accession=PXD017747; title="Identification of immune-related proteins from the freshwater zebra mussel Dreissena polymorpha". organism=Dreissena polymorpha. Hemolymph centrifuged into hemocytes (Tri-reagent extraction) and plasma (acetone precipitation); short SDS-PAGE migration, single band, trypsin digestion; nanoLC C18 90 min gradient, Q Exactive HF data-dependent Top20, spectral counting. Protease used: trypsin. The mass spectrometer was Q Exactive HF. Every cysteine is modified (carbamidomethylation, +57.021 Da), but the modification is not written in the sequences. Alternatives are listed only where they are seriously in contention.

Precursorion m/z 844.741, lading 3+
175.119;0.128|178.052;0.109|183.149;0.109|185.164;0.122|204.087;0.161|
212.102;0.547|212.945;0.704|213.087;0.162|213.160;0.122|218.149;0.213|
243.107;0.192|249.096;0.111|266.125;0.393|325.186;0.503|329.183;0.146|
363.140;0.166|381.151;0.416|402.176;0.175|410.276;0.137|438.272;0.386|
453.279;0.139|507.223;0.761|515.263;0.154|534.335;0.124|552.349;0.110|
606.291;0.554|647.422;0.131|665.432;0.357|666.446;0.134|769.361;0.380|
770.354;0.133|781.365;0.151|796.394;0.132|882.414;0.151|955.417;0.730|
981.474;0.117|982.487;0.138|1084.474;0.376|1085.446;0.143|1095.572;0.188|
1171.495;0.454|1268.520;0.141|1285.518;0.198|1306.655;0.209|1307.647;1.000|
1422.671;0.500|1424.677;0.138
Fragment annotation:
  218.149 y2+
  507.223 y4+
  606.291 y5+
  769.361 y6+
  955.417 y8+
  1084.474 y9+
  1171.495 y10+
  1285.518 y11+
  325.186 b3+
  438.272 b4+
  665.432 b6+
  882.414 b16++
  329.183 y3-H2O+
  1268.520 y11-NH3+
  647.422 b6-H2O+
  183.149 a2+
  410.276 a4+
  212.102 int PN
  213.087 int PD
  243.107 int QN
  453.279 int PNIK
  552.349 int PNIKV
Assignment: LPNIKVPDQNQNSEGEYVCEAK
Match probability: 0.99
Mods: only the fixed ones
Elemental formula: C107H170N30O39S
Backbone bonds with an ion: 11 of 21
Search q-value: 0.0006
From protein: Ig-like domain-containing protein (DPMN_072950, A0A9D4BY98)
Organism: Dreissena polymorpha
Precursor neutral mass: 2531.201 Da
Order not shown by the fragments: L1-N3, K5-V6, P7-Q11, G15-E16, C19-E20, A21-K22